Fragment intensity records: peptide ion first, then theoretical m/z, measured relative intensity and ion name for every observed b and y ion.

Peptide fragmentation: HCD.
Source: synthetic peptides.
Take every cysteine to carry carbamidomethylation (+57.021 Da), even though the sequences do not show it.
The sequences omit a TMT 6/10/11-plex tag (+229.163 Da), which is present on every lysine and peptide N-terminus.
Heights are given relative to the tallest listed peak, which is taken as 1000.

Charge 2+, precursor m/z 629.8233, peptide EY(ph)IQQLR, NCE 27
175.119; 1000 <y1>
288.203; 490 <y2>
359.213; 200 <b1>
416.262; 180 <y3>
544.320; 140 <y4>
602.242; 80 <b2>
715.327; 330 <b3>
843.385; 350 <b4>
900.434; 160 <y6>
971.444; 490 <b5>
1084.528; 480 <b6>

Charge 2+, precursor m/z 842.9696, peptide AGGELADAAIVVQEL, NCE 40
132.102; 150 <y1>
261.145; 20 <y2>
301.207; 90 <b1>
358.229; 40 <b2>
389.203; 20 <y3>
415.250; 40 <b3>
544.293; 580 <b4>
657.377; 470 <b5>
700.424; 30 <y6>
728.414; 210 <b6>
771.461; 20 <y7>
843.441; 900 <b7>
914.478; 540 <b8>
957.525; 100 <y9>
985.515; 1000 <b9>
1098.599; 180 <b10>
1197.668; 40 <b11>

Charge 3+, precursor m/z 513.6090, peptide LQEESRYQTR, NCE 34
175.119; 110 <y1>
276.167; 30 <y2>
284.148; 10 <y4²⁺>
343.254; 70 <b1>
362.198; 10 <y5²⁺>
404.225; 40 <y3>
405.714; 1000 <y6²⁺>
470.236; 210 <y7²⁺>
471.313; 100 <b2>
486.769; 80 <b6²⁺>
534.757; 10 <y8²⁺>
567.289; 110 <y4>
568.301; 50 <b7²⁺>
598.786; 50 <y9²⁺>
600.355; 160 <b3>
632.330; 70 <b8²⁺>
682.854; 80 <b9²⁺>
729.398; 230 <b4>

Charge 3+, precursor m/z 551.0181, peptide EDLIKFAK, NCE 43
359.213; 240 <b1>
376.276; 370 <y1>
447.313; 350 <y2>
474.240; 1000 <b2>
476.323; 170 <y4²⁺>
529.337; 190 <b5²⁺>
532.865; 130 <y5²⁺>
587.324; 470 <b3>
589.407; 370 <y6²⁺>
594.381; 450 <y3>
602.871; 130 <b6²⁺>
638.389; 110 <b7²⁺>
646.921; 180 <y7²⁺>
700.408; 320 <b4>
951.639; 70 <y4>

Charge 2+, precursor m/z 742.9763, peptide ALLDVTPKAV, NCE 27
301.207; 530 <b1>
414.291; 660 <b2>
527.375; 330 <b3>
546.381; 20 <y3>
642.402; 1000 <b4>
643.434; 920 <y4>
648.918; 510 <b8²⁺>
684.437; 620 <b9²⁺>
741.471; 230 <b5>
744.482; 370 <y5>
842.518; 280 <b6>
843.550; 510 <y6>
958.577; 200 <y7>
1071.661; 140 <y8>
1184.745; 90 <y9>

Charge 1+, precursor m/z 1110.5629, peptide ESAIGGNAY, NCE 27
359.213; 240 <b1>
446.245; 200 <b2>
481.204; 20 <y5>
517.282; 670 <b3>
594.288; 40 <y6>
630.366; 1000 <b4>
665.325; 10 <y7>
687.387; 360 <b5>
744.409; 270 <b6>
752.357; 40 <y8>
858.452; 690 <b7>
929.489; 800 <b8>

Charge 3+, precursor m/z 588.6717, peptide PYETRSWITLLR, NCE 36
175.119; 720 <y1>
288.203; 70 <y2>
401.287; 70 <y3>
438.742; 110 <b5²⁺>
482.258; 50 <b6²⁺>
490.286; 150 <b2>
502.335; 290 <y4>
522.819; 40 <y8²⁺>
573.343; 1000 <y9²⁺>
575.298; 100 <b7²⁺>
615.419; 210 <y5>
619.329; 540 <b3>
631.840; 80 <b8²⁺>
637.864; 50 <y10²⁺>
682.364; 340 <b9²⁺>
719.396; 80 <y11²⁺>
720.377; 80 <b4>
738.906; 230 <b10²⁺>
795.448; 370 <b11²⁺>
801.498; 120 <y6>
888.530; 280 <y7>

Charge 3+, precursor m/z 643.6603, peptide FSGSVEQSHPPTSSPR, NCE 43
175.119; 284 <y1>
272.172; 111 <y2>
322.672; 173 <y6²⁺>
359.204; 49 <y3>
371.198; 247 <y7²⁺>
377.239; 148 <b1>
446.236; 111 <y4>
464.271; 86 <b2>
521.292; 99 <b3>
547.283; 148 <y5>
608.324; 506 <b4>
644.336; 815 <y6>
707.393; 407 <b5>
741.389; 1000 <y7>
836.435; 395 <b6>
878.448; 49 <y8>
964.494; 210 <b7>
965.480; 123 <y9>
1051.526; 148 <b8>
1093.538; 25 <y10>